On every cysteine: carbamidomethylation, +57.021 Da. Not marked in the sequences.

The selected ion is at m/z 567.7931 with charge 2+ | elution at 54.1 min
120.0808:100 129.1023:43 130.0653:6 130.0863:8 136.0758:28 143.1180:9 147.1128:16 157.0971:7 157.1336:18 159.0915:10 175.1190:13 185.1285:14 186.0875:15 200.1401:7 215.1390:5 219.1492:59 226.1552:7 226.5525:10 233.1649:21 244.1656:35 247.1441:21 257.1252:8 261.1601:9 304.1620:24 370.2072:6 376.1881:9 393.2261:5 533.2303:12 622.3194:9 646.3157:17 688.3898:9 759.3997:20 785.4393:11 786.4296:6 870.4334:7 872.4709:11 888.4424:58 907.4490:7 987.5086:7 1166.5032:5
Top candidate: FVELINDER (confident)
PTMs: none
Calculated monoisotopic mass: 1133.5717 Da
Precursor error: -0.0 ppm
Cleavages seen: 7 of 8
From protein: Acetyltransferase, ribosomal protein N-acetylase (Ferpe_1611, H9UDS7)
Position in protein: 21-29
Species: Fervidobacterium pennivorans
Observed mass: 1133.572 Da
What each peak is: 120.08: Imm-F; 175.12: y1; 219.15: a2; 247.14: b2; 304.16: y2; 376.19: b3; 533.23: y4; 646.32: y5; 759.40: y6; 870.43: y7-H2O; 888.44: y7; 987.51: y8

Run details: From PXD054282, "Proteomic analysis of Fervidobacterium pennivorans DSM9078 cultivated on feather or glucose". Species sampled: Fervidobacterium pennivorans DSM 9078. Recorded for this sample: strain: DSM 9078; genome: CP003260. Cleavage enzyme: trypsin. Mass spectrometer: Orbitrap Exploris 480.